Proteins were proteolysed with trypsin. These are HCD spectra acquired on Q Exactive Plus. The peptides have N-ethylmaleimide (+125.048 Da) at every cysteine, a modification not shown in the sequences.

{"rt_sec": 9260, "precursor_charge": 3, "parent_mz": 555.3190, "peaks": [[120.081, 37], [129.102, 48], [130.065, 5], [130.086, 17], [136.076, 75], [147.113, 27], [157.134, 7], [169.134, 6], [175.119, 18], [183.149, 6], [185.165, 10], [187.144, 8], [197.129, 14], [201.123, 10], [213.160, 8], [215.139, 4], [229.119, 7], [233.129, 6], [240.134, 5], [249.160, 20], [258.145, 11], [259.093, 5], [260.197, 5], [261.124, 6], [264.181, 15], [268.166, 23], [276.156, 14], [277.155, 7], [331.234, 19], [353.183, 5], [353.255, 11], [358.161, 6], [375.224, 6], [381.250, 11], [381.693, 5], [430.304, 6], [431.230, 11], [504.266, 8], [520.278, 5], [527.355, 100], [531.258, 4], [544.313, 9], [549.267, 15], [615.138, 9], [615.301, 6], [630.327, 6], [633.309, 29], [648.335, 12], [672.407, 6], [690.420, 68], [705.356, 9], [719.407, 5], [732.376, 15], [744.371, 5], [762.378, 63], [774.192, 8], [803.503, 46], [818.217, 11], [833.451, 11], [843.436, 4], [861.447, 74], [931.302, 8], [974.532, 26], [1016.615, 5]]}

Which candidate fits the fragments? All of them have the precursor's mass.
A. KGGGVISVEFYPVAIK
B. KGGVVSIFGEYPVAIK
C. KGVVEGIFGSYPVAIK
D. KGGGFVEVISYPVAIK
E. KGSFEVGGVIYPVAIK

Answer: E
Match counts for b and y ions: 8 for A, 8 for B, 8 for C, 8 for D and 18 for E.

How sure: 99%
Peak identities: {"y1+": 147.113, "y2+": 260.197, "y3+": 331.234, "y4+": 430.304, "y5+": 527.355, "y5++": 264.181, "y6+": 690.420, "y7+": 803.503, "y10+": 1016.615, "b5+": 549.267, "b6+": 648.335, "b7+": 705.356, "b7++": 353.183, "b8+": 762.378, "b8++": 381.693, "b9+": 861.447, "b9++": 431.230, "b10+": 974.532, "y1-H2O+": 129.102, "y1-NH3+": 130.086, "b5-H2O+": 531.258, "b6-H2O+": 630.327, "b8-H2O+": 744.371, "b9-H2O+": 843.436, "a9+": 833.451, "internal-PV-CO": 169.134, "internal-VI-CO": 185.165, "internal-PV": 197.129, "internal-EV-CO": 201.123, "internal-VI": 213.160, "internal-EV": 229.119, "internal-YP-CO": 233.129, "internal-IY-CO": 249.160, "internal-YP": 261.124, "internal-PVA": 268.166, "internal-IY": 277.155, "internal-PVAI": 381.250, "imm(F)": 120.081, "imm(Y)": 136.076}